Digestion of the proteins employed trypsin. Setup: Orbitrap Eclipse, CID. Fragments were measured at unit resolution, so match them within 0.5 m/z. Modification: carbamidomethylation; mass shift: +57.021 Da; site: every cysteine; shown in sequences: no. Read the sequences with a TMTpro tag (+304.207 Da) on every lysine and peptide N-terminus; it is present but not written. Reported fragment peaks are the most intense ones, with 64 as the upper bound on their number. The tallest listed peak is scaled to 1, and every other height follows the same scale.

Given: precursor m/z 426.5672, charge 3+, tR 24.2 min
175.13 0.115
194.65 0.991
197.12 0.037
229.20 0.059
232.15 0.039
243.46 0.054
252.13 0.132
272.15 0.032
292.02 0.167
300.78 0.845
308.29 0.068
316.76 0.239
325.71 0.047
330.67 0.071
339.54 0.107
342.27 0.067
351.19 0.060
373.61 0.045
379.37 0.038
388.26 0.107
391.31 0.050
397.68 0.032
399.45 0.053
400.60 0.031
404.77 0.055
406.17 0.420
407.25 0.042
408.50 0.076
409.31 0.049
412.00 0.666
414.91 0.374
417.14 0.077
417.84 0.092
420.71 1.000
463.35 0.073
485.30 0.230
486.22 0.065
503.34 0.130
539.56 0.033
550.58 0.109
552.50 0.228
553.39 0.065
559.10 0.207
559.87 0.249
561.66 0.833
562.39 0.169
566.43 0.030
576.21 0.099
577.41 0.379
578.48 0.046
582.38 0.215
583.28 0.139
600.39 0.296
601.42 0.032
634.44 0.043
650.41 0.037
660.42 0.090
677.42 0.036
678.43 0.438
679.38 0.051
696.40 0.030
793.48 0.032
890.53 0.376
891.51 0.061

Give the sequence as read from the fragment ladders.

The neutral mass is 1276.680 Da for the 3+ precursor at m/z 426.5672.

y ladder (C-terminus first), start = water + proton (19.018):
y1 175.13: +156.11 = R
y3 388.26: +213.13 = a gap, perhaps G + R, or N + V
y4 503.34: +115.08 = D
y5 600.39: +97.05 = P
From the last y ion up to MH+: 677.30 = an open gap

Start at 1.007 (a proton) and follow the b series from the N-terminus:
b1 406.17: +405.16 = T with the terminal +304.21
b2 463.35: +57.18 = G
b3 577.41: +114.06 = N
b4 678.43: +101.02 = T
b6 890.53: +212.10 = a gap, perhaps D + P, or L/I + V
Taking water and the last b ion from MH+ leaves 369.15 = an open gap

These steps get as far as TGNTPD[gap 213.13]R, leaving the gaps open.

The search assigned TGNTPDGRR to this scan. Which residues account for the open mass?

- GR: calculated 213.123, observed 213.13
Peptide mass: 1276.681 Da (calculated).

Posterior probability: 99%
Ions assigned: y(1) at 175.13, y(3)²⁺ at 194.65, y(4)²⁺ at 252.13, y(5)²⁺ at 300.78, y(6)²⁺ at 351.19, y(3) at 388.26, b(1) at 406.17, b(1) M+1 at 407.25, y(7)²⁺ at 408.50, precursor-H2O³⁺ at 420.71, b(2) at 463.35, y(4)-H2O at 485.30, y(4)-H2O M+1 at 486.22, y(4) at 503.34, b(8)²⁺ at 552.50, b(3) at 577.41, b(3) M+1 at 578.48, y(5)-H2O at 582.38, y(5) at 600.39, y(5) M+1 at 601.42, b(4)-H2O at 660.42, b(4) at 678.43, b(4) M+1 at 679.38, b(6) at 890.53, b(6) M+1 at 891.51